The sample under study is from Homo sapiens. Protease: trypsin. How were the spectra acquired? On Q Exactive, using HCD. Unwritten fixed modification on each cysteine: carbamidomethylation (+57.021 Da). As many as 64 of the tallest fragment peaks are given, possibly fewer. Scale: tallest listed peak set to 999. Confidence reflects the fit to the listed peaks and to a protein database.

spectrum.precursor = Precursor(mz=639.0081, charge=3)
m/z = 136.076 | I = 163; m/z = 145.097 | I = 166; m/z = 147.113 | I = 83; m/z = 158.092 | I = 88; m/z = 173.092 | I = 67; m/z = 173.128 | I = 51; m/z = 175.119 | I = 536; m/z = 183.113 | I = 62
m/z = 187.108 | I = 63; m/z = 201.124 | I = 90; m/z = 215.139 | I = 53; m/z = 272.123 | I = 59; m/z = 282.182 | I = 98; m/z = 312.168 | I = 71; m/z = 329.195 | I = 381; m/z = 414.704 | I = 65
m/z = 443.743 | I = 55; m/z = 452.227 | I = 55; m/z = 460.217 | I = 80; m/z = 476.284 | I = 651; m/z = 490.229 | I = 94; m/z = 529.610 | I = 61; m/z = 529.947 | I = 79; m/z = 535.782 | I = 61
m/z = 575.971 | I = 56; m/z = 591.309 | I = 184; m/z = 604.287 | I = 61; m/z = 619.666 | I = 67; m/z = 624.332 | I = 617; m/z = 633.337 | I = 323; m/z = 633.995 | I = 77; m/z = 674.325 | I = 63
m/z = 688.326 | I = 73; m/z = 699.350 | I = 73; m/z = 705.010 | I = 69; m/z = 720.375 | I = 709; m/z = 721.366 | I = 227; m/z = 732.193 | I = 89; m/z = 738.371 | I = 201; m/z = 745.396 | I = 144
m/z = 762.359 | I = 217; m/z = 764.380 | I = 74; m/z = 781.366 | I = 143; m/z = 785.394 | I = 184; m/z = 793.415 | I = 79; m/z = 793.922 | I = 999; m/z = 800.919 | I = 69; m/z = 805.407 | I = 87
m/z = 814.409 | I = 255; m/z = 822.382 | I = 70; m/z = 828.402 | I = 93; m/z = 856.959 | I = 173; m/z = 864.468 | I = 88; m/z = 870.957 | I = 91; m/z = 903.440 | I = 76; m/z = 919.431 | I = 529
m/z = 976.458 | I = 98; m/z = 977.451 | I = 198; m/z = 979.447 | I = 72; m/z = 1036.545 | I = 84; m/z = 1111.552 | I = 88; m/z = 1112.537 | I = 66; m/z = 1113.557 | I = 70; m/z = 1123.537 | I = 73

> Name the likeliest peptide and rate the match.
1. TARPPLREQQFN(deam)STIR: very strong

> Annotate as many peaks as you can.
145.10 a2, 158.09 y1-NH3, 173.09 b2, 175.12 y1, 215.14 int(TI), 312.17 b3-NH3, 329.20 b3, 476.28 y4, 591.31 y5, 633.34 p-NH3(3+), 720.38 b12(2+), 738.37 y6, 745.40 y12(2+), 785.39 y13-NH3(2+), 793.92 y13(2+), 805.41 b14-H2O(2+), 814.41 b14(2+), 870.96 b15(2+), 977.45 y8-NH3, 1123.54 y9